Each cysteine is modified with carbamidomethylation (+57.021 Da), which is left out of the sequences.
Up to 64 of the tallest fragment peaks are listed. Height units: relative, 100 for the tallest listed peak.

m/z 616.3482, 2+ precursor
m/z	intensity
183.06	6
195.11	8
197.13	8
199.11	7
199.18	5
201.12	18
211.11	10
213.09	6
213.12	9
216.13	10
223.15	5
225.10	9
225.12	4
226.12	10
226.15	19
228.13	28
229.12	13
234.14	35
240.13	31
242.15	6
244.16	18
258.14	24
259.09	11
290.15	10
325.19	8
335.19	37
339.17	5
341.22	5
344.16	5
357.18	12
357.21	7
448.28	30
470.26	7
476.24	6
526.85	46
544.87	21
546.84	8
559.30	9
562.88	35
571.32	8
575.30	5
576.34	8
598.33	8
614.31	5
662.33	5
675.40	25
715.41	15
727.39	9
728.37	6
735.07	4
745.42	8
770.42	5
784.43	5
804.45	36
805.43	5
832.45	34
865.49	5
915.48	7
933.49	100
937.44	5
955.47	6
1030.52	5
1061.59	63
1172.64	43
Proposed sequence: GIKEEVQLTSK [high, 99%]
PTMs: none | Elemental formula: C53H94N14O19 | Theoretical neutral mass: 1230.6820 Da | Backbone bonds with an ion: 8 of 10 | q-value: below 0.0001 | Stretches of unproven order: G1-I2, S10-K11
Peak annotations: 234.14 -> y2, 335.19 -> y3, 448.28 -> y4, 576.34 -> y5, 675.40 -> y6, 804.45 -> y7, 933.49 -> y8, 1061.59 -> y9, 784.43 -> b7, 216.13 -> y2-18, 559.30 -> y5-17, 915.48 -> y8-18, 339.17 -> int. EVQ-18, 341.22 -> int. VQL, 357.18 -> int. EVQ

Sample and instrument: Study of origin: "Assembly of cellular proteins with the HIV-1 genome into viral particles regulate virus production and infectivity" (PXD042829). In terms of species, the sample is from Homo sapiens. Experimental condition: strain: SupT1; material: Flag immunoprecipitate from cell lysate. Peptides were produced with trypsin as the protease. Instrument used: Q Exactive. Multiply charged fragments may be listed at their singly charged m/z, since the data were charge-deconvoluted.